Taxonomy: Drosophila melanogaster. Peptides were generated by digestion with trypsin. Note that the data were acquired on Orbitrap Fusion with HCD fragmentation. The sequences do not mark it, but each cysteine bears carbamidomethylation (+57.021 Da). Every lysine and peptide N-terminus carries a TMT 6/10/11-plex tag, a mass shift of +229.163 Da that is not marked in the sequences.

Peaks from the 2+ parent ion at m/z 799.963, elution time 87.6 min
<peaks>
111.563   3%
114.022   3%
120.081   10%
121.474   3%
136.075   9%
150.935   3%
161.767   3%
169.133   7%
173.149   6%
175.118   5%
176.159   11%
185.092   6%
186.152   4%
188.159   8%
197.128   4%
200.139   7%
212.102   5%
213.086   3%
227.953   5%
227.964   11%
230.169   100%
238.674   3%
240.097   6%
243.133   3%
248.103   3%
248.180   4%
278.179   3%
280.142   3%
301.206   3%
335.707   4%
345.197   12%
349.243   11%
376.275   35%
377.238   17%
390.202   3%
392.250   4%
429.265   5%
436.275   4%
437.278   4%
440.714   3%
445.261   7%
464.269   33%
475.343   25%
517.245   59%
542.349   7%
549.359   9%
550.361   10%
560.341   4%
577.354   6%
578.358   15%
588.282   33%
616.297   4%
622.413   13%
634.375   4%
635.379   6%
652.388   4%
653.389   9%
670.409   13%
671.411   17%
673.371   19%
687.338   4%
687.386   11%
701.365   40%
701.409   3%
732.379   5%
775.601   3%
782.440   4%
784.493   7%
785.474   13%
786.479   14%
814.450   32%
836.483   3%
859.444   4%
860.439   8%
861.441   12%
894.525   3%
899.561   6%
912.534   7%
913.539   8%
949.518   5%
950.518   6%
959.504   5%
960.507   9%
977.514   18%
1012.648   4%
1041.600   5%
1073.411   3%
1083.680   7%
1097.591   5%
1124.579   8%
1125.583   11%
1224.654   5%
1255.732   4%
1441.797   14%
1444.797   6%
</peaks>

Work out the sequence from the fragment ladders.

The 2+ precursor at m/z 799.963 corresponds to a neutral mass of 1597.911 Da.

Stepping through the y ions from the C-terminus, beginning from water plus a proton (19.018):
y1 376.275: +357.257 = K(+229.16)
y2 475.343: +99.068 = V
y3 622.413: +147.070 = F
y4 785.474: +163.061 = Y
From the last y ion up to MH+: 813.44 = residues not identified by this step

b ions: N-terminus first, starting mass one proton (1.007):
b1 345.197: +344.190 = D with the terminal +229.16
b3 517.245: +172.048 = a gap (could be D + G, in either order)
b4 588.282: +71.037 = A
b5 701.365: +113.083 = L/I
b6 814.450: +113.085 = L/I
b7 977.514: +163.064 = Y
b8 1124.579: +147.065 = F
MH+ minus water minus the last b ion: 456.33 = a gap (could be K(+229.16) + V, in either order)

From these steps alone: D{172.048}ALLYFVK. L stands for leucine or isoleucine, which have the same mass.

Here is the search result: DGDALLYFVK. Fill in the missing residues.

- GD: calculated 172.048, observed 172.048
Total: 1597.912 Da calculated, 1597.911 Da from the precursor.

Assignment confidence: 0.99
Marked peaks:
mz,ion
376.275,y1
475.343,y2
622.413,y3
785.474,y4
345.197,b1
517.245,b3
588.282,b4
701.365,b5
814.450,b6
977.514,b7
1124.579,b8
959.504,b7-H2O
673.371,a5
949.518,a7
120.081,imm(F)
136.075,imm(Y)
230.169,tag ion
1125.583,b8 iso1